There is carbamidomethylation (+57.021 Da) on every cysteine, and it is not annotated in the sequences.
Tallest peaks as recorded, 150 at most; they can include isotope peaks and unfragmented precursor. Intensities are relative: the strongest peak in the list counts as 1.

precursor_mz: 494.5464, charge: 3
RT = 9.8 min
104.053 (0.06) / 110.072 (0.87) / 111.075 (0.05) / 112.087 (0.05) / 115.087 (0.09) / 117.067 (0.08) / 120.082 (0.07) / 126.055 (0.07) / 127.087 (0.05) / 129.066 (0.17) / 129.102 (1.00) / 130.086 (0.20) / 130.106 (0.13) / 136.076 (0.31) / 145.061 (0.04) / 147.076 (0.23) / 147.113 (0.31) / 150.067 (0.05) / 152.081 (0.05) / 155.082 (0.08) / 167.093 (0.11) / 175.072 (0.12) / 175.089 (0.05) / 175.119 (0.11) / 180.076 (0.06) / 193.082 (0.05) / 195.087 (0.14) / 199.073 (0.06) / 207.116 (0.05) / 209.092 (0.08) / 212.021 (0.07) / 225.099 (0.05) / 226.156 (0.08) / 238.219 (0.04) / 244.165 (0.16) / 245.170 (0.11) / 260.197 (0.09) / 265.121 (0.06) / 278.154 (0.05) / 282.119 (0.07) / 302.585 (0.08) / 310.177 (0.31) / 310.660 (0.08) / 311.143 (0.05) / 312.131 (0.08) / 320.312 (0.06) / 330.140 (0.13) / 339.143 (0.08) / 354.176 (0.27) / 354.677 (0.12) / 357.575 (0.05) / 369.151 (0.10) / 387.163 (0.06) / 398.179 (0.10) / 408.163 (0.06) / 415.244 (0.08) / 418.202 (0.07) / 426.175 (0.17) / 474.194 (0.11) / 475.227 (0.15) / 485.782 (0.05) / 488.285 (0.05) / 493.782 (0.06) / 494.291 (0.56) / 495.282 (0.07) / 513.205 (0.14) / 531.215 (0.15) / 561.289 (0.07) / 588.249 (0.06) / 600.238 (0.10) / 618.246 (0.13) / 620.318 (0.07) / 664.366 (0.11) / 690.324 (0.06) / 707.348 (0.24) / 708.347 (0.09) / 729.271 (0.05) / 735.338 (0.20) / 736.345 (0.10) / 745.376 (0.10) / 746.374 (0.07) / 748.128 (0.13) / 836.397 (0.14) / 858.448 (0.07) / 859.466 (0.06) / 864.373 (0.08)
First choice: SSSRGPYESGSGHSS
Probability: 0.99
Calculated mass: 1480.6179 Da
Mass error: -0.3 ppm
Share of listed intensity explained: 35%
Species: Homo sapiens
Precursor neutral mass: 1480.617 Da
Order taken from the database: S3-R4, P6-Y7
Peak labels:
mz,ion
110.072,imm. H
136.076,imm. Y
707.348,a7
147.076,a2
735.338,b7
475.227,b5
531.215,y6
513.205,y6-H2O
618.246,y7
330.140,y3
175.072,b2
474.194,y5
600.238,y7-H2O
369.151,y4-H2O
736.345,b7 13C
708.347,a7 13C
339.143,internal GSGH
864.373,b8
312.131,y3-H2O
282.119,internal SGH
418.202,b4
387.163,y4
729.271,y8-H2O
193.082,y2
112.087,imm. R-NH3
111.075,imm. H 13C

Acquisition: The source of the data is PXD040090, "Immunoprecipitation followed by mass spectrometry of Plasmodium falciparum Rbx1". Source species: Plasmodium falciparum 3D7. Sample conditions: treatment: Myc-Trap immunoprecipitation; extract: anti-Myc immunoprecipitate eluate. Proteins were proteolysed with trypsin. Spectra were recorded on Q Exactive HF using HCD fragmentation.